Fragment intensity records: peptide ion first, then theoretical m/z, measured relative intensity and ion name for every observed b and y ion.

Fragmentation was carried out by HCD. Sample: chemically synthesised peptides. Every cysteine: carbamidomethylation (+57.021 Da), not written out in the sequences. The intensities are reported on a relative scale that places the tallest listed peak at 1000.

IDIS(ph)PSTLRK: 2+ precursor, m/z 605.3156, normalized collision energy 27
147.113,"100"(y1)  229.118,"330"(b2)  303.214,"60"(y2)  342.202,"60"(b3)
351.219,"70"(y6++)  416.298,"70"(y3)  434.718,"140"(y7++)  491.260,"310"(y8++)
509.201,"80"(b4)  517.346,"50"(y4)  548.774,"200"(y9++)  604.378,"90"(y5)
701.430,"1000"(y6)  868.429,"220"(y7)  981.513,"90"(y8)  1096.540,"70"(y9)

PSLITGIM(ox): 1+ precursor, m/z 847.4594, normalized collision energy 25
166.053,"150"(y1)  185.092,"30"(b2)  279.137,"70"(y2)  298.176,"300"(b3)
336.159,"80"(y3)  411.260,"350"(b4)  437.206,"1000"(y4)  512.308,"440"(b5)
550.291,"230"(y5)  569.329,"540"(b6)  663.375,"90"(y6)  682.413,"830"(b7)
750.407,"20"(y7)

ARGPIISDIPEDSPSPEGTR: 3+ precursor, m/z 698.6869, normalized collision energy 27
175.119,"20"(y1)  280.145,"50"(y5++)  304.698,"40"(b6++)  333.188,"60"(y3)
372.188,"110"(y7++)  405.727,"160"(b8++)  415.704,"20"(y8++)  462.269,"40"(b9++)
495.304,"80"(b5)  510.795,"10"(b10++)  559.283,"130"(y5)  586.265,"1000"(y11++)
608.388,"110"(b6)  642.807,"40"(y12++)  646.315,"70"(y6)  676.346,"30"(b13++)
695.420,"30"(b7)  743.368,"490"(y7)  810.447,"960"(b8)  830.400,"210"(y8)
923.531,"830"(b9)  945.427,"240"(y9)  1074.470,"120"(y10)  1149.626,"30"(b11)
1171.523,"520"(y11)  1264.653,"40"(b12)  1351.685,"60"(b13)

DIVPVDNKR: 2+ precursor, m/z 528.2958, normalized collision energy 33
175.119,"80"(y1)  229.118,"440"(b2)  328.187,"40"(b3)  364.706,"500"(y6++)
414.240,"90"(y7++)  417.257,"70"(y3)  532.284,"120"(y4)  631.352,"100"(y5)
728.405,"1000"(y6)  827.473,"120"(y7)

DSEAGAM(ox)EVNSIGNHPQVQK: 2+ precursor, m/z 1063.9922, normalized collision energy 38
147.113,"50"(y1)  203.066,"120"(b2)  275.171,"140"(y2)  332.109,"90"(b3)
374.240,"210"(y3)  403.146,"30"(b4)  460.167,"60"(b5)  502.298,"50"(y4)
531.205,"130"(b6)  599.351,"1000"(y5)  678.240,"50"(b7)  736.410,"110"(y6)
807.283,"50"(b8)  850.453,"60"(y7)  907.474,"330"(y8)  1020.559,"110"(y9)
1107.591,"150"(y10)  1221.633,"240"(y11)  1320.702,"120"(y12)  1449.745,"30"(y13)

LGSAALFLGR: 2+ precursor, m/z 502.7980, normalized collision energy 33
171.113,"320"(b2)  175.119,"190"(y1)  232.140,"180"(y2)  258.145,"210"(b3)
329.182,"50"(b4)  345.224,"250"(y3)  400.219,"110"(b5)  446.256,"80"(y9++)
492.293,"820"(y4)  605.377,"870"(y5)  676.414,"980"(y6)  747.451,"440"(y7)
834.483,"460"(y8)  891.505,"1000"(y9)

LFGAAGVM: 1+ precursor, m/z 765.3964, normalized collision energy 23
249.127,"20"(y2)  261.160,"10"(b2)  306.148,"10"(y3)  318.181,"30"(b3)
377.185,"100"(y4)  389.218,"70"(b4)  448.222,"30"(y5)  460.255,"230"(b5)
505.244,"170"(y6)  517.277,"170"(b6)  616.345,"1000"(b7)  652.312,"20"(y7)

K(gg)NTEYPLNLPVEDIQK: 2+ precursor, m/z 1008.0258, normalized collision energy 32
147.113,"50"(y1)  275.171,"70"(y2)  357.188,"210"(b2)  388.255,"70"(y3)
458.236,"140"(b3)  503.282,"150"(y4)  587.278,"110"(b4)  632.325,"180"(y5)
731.393,"60"(y6)  750.342,"250"(b5)  828.446,"1000"(y7)  847.394,"30"(b6)
941.530,"220"(y8)  960.479,"60"(b7)  1055.573,"190"(y9)  1074.521,"40"(b8)
1168.657,"70"(y10)  1187.605,"140"(b9)  1265.710,"940"(y11)  1428.773,"210"(y12)
1658.864,"60"(y14)

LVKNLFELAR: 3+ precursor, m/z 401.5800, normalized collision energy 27
175.119,"310"(y1)  213.160,"240"(b2)  246.156,"380"(y2)  359.240,"940"(y3)
455.298,"170"(b4)  488.283,"1000"(y4)  495.790,"210"(y8++)  568.382,"200"(b5)
635.351,"490"(y5)  748.435,"310"(y6)

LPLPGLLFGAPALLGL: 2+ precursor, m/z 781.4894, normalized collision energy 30
132.102,"90"(y1)  189.123,"240"(y2)  211.144,"80"(b2)  302.207,"270"(y3)
324.228,"70"(b3)  415.292,"50"(y4)  478.302,"60"(b5)  583.381,"210"(y6)
591.386,"150"(b6)  704.471,"120"(b7)  851.539,"100"(b8)  908.560,"150"(b9)
979.598,"1000"(b10)  1147.687,"820"(b12)  1260.771,"440"(b13)

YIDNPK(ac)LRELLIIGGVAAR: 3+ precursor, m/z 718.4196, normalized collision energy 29
175.119,"50"(y1)  277.155,"170"(b2)  322.198,"20"(y7++)  392.182,"110"(b3)
416.262,"20"(y4)  473.283,"140"(y5)  506.225,"40"(b4)  530.305,"640"(y6)
586.309,"70"(b9++)  634.396,"60"(y12++)  642.851,"150"(b10++)  643.389,"500"(y7)
690.938,"20"(y13++)  699.393,"120"(b11++)  755.935,"40"(b12++)  756.473,"230"(y8)
775.991,"40"(y14++)  824.517,"580"(y15++)  869.557,"110"(y9)  881.539,"240"(y16++)
939.052,"1000"(y17++)  995.594,"90"(y18++)  1171.611,"20"(b9)  1284.695,"50"(b10)
1397.779,"60"(b11)  1510.863,"40"(b12)

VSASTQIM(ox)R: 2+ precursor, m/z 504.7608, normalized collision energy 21
175.119,"97"(y1)  187.108,"570"(b2)  258.145,"65"(b3)  322.154,"183"(y2)
332.676,"54"(y5++)  345.177,"161"(b4)  376.192,"97"(y6++)  411.711,"505"(y7++)
435.238,"290"(y3)  446.225,"140"(b5)  455.227,"462"(y8++)  563.297,"333"(y4)
574.283,"108"(b6)  664.345,"538"(y5)  687.367,"75"(b7)  751.377,"796"(y6)
822.414,"1000"(y7)  834.403,"43"(b8)  909.446,"452"(y8)

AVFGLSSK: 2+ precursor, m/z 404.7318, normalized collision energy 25
171.113,"250"(b2)  234.145,"40"(y2)  318.181,"20"(b3)  319.679,"140"(y6++)
321.177,"70"(y3)  369.213,"20"(y7++)  434.261,"40"(y4)  491.282,"210"(y5)
638.351,"1000"(y6)  737.419,"30"(y7)